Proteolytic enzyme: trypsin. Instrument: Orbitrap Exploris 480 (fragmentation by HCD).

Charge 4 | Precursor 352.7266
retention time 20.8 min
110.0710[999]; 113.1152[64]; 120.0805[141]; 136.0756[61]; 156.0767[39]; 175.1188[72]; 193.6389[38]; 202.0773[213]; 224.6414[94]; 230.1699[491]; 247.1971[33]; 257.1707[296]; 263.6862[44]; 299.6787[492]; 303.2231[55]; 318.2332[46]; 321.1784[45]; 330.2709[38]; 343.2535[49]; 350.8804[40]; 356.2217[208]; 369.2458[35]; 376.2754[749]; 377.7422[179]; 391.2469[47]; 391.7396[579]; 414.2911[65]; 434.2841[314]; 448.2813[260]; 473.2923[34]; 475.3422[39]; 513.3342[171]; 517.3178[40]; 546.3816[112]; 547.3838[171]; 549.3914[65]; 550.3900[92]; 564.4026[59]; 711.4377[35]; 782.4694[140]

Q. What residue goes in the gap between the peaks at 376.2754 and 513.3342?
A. The match is histidine (H): gap 137.0588, residue mass 137.0589.

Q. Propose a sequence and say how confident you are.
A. [TMT6plex]-RPDLAIHK[TMT6plex]
Conf.: firm

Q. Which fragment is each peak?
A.
376.2754	y1
513.3342	y2
257.1707	y2++
193.6389	b1++
299.6787	b3++
711.4377	b4
356.2217	b4++
782.4694	b5
391.7396	b5++
448.2813	b6++
110.0710	immonium H
230.1699	tag ion

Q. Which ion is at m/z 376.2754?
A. m/z 376.2754 corresponds to y1, i.e. the last residue (K), charge 1+.

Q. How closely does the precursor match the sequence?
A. +0.7 ppm, based on a calculated m/z of 352.7264.

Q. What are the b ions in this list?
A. b1, b3, b4, b5 and b6.